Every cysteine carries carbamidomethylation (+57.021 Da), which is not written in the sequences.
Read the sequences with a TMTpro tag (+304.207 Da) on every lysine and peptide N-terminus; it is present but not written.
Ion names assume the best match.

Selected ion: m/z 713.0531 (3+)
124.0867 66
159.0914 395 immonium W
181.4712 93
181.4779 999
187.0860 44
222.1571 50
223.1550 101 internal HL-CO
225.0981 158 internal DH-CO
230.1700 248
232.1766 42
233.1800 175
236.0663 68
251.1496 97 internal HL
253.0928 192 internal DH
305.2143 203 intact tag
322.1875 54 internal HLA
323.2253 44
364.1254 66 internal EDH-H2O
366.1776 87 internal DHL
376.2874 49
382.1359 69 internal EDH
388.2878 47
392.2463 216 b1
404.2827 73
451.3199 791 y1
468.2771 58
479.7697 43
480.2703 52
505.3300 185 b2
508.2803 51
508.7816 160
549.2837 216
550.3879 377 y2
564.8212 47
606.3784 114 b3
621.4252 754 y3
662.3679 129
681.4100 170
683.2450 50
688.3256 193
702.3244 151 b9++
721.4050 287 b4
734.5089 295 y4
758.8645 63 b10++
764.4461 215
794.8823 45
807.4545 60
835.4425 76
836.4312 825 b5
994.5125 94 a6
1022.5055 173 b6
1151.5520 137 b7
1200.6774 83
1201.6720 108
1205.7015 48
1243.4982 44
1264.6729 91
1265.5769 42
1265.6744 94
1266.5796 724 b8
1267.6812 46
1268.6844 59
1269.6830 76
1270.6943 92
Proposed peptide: SLTN[Deamidated]DWEDHLAVK
Confidence: 99%
PTMs: deamidation on N4
Chemical formula: C83[13C]14H151N19[15N]4O30
Calculated monoisotopic mass: 2136.1348 Da
Matched intensity: 60%
Neutral mass: 2136.137 Da
Order not fixed by the main ion series: none

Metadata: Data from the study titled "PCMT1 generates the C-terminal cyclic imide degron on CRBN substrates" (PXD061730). Organisms in this study: Homo sapiens and Mus musculus. Experimental condition: run type: fraction series; material: hippocampus; tmt channels: wild type and Crbn knockout mice (4 each); fraction: 7. Protease for the digest: trypsin. Instrument: Orbitrap Eclipse (fragmentation by HCD).